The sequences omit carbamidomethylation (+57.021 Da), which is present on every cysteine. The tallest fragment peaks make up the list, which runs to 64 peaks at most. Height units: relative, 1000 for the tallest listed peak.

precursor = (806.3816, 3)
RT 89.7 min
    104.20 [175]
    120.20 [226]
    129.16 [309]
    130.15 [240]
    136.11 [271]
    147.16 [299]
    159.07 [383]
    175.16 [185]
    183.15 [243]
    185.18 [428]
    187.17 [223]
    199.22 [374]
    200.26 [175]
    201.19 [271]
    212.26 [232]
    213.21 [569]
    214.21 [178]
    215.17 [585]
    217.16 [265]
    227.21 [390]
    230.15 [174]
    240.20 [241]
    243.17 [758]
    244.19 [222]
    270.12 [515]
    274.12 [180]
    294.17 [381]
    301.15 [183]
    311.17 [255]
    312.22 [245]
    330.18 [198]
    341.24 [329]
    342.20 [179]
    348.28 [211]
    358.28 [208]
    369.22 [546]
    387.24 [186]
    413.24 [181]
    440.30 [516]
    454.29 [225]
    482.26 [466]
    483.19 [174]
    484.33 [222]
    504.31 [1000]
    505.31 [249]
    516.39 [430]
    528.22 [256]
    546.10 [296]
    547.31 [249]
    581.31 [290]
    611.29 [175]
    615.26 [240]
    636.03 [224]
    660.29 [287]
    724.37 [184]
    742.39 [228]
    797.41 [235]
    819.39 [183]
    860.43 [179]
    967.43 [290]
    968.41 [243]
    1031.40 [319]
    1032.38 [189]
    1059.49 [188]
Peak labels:
y1+ +K 147.16
y2+ +M(ox) 294.17
y4+ +PI 504.31
y6+ +WE 819.39
y8+ +PD 1031.40
y8++ 516.39
b2+ +IE 243.17
b6+ 611.29
b7+ +L 724.37
b14++ 742.39
y1-H2O+ 129.16
a2+ 215.17
a4+ 369.22
y10-H2O++ or y5-H2O+ 615.26
imm. M 104.20
imm. W 159.07
y4+ iso1 505.31
y8+ iso1 1032.38
Matches:
#1 IEPGDVLVTDMTDPDWEPIM(ox)K | good, 90%
Mods: oxidation on M20 | Formula: C106H165N23O37S2 | Intensity explained: 35% | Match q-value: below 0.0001 | Precursor neutral mass: 2416.123 Da | Order not fixed by the main ion series: I1-E2, P3-V6, V8-D13, W16-E17, P18-I19

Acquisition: The specimen is from Salmonella phage SPN3US. Experimental condition: material: cells; medium: M9CA medium with glucose. enzyme=trypsin. The instrument used was Orbitrap Fusion Lumos. Low-resolution MS/MS; allow 0.5 m/z on fragment masses.